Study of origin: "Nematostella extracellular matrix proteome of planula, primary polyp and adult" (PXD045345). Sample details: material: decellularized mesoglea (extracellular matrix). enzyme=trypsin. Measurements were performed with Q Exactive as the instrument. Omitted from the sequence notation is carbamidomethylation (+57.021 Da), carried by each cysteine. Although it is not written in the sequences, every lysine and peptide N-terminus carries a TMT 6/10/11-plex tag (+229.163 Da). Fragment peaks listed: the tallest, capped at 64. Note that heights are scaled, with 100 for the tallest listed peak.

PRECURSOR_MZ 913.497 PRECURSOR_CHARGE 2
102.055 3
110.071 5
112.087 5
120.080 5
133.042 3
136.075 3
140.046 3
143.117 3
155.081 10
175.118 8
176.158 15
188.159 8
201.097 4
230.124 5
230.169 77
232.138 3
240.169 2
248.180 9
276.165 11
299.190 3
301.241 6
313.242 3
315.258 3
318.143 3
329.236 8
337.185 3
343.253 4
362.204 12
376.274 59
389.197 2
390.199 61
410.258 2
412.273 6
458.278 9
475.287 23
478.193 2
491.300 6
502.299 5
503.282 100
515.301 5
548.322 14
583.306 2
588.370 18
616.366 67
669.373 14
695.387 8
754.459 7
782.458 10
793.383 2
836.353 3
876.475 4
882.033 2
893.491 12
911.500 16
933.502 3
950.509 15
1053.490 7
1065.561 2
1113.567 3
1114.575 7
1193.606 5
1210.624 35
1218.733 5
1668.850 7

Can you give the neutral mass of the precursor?
A neutral mass of 1824.979 Da follows from (m/z − 1.00728) × 2.

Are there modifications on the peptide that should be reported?
Modifications to report: none.

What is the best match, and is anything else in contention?
CLIPYGPTFGDK, confident

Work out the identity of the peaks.
376.274 (y1), 491.300 (y2), 548.322 (y3), 695.387 (y4), 893.491 (y6), 950.509 (y7), 1113.567 (y8), 1210.624 (y9), 390.199 (b1), 503.282 (b2), 616.366 (b3), 876.475 (b5), 933.502 (b6), 1193.606 (y9-NH3), 362.204 (a1), 475.287 (a2), 588.370 (a3), 155.081 (int GP), 318.143 (int PYG), 120.080 (imm. F), 133.042 (imm. C(cam)), 136.075 (imm. Y), 230.169 (tag ion)

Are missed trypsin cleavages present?
None.